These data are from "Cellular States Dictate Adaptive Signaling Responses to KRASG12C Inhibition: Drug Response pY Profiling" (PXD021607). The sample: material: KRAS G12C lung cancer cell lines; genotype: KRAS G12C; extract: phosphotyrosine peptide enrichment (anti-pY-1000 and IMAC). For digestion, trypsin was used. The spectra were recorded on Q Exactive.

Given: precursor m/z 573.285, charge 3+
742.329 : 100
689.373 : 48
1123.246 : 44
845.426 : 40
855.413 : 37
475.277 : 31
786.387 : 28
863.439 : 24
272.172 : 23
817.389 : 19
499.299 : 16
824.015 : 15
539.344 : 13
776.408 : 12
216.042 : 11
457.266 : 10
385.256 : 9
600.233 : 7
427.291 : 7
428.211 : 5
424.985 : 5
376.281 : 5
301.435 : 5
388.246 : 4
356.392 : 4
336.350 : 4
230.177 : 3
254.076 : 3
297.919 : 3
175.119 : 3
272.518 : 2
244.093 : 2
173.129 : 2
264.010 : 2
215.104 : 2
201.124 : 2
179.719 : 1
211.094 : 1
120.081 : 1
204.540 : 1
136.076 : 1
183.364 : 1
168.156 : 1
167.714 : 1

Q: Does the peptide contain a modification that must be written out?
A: Yes, a TMT 6/10/11-plex tag on the N-terminus and phosphorylation on Y9.

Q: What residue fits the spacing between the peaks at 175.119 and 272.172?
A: The difference is 97.053, which corresponds to proline (P), residue mass 97.053.

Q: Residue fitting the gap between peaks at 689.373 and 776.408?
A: The gap comes to 87.035. The residue that fits is serine (S), residue mass 87.032.

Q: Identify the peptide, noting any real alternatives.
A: {"(tmt)-SASVDSSLY(ph)NLPR": "very high, 99%"}

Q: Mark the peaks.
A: Y immonium = 136.076, int(SL-CO) = 173.129, y1 = 175.119, int(SL) = 201.124, int(VD) = 215.104, Y(ph) immonium = 216.042, y2 = 272.172, y3 = 385.256, y6(2+) = 428.211, b3-H2O = 457.266, b3 = 475.277, y4 = 499.299, b5 = 689.373, y5 = 742.329, b6 = 776.408, b7-H2O = 845.426, y6 = 855.413, b7 = 863.439

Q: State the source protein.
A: GRB2-associated-binding protein 1 (GAB1, Q13480), residues 251 to 263.

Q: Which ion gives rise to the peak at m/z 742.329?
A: m/z 742.329, ion y5, the last 5 residues (YNLPR), charge 1+.

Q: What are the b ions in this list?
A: b3, b5, b6 and b7.

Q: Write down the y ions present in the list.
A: y1, y2, y3, y4, y5 and y6.